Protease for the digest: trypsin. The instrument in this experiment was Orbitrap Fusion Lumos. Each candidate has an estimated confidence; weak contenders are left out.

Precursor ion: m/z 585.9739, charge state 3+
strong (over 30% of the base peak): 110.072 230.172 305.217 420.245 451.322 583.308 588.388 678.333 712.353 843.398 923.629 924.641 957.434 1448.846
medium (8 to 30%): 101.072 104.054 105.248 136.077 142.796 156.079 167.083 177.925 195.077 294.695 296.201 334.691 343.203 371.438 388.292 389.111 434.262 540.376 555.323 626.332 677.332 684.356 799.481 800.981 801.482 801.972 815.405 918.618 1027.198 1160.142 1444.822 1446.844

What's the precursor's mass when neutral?
Using (m/z − 1.00728) × 3, the mass is 1754.900 Da.

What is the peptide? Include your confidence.
[TMTpro]-DYEMNPNHK[TMTpro]
Posterior probability: 0.99

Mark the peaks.
451.322 is y1, 588.388 is y2, 294.695 is y2^2+, 799.481 is y4, 420.245 is b1, 583.308 is b2, 712.353 is b3, 843.398 is b4, 957.434 is b5, 343.203 is y3-NH3^2+, 684.356 is a3, 104.054 is imm. M, 110.072 is imm. H, 136.077 is imm. Y, 305.217 is whole tag

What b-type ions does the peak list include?
b1, b2, b3, b4 and b5.

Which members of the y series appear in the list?
y1, y2 and y4.

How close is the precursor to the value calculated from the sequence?
The error is +5.2 ppm relative to the theoretical m/z of 585.9708.